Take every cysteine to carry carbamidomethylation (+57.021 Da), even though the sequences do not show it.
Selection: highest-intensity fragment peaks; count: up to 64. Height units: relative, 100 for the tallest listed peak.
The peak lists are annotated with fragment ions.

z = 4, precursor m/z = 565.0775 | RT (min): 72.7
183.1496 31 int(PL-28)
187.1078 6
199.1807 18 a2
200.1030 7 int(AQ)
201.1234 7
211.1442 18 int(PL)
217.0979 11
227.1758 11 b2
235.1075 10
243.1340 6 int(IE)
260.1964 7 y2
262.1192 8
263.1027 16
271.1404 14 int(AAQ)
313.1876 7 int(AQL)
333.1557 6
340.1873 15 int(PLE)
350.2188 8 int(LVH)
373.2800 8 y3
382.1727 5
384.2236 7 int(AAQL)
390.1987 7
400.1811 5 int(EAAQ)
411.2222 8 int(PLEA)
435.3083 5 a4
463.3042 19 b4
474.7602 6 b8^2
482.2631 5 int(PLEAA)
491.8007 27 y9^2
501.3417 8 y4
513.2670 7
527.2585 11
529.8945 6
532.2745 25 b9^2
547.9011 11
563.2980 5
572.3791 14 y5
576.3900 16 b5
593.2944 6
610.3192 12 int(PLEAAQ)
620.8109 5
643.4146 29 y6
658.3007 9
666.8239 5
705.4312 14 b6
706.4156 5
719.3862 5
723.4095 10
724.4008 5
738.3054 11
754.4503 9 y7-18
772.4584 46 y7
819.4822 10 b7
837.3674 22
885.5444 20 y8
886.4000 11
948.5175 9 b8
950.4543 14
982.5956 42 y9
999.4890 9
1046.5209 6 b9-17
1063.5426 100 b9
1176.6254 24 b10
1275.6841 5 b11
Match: ILVHIENEDIVPLEAAQLLK
Match confidence: very strong
Theoretical neutral mass: 2256.2729 Da
Explained intensity: 73%
Bond coverage: 16 of 19
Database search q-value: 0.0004
Specificity: one end was not made by the enzyme
Stretches of unproven order: V3-H4, L19-K20

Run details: Protein cleavage by trypsin. Precursor fragmentation: HCD.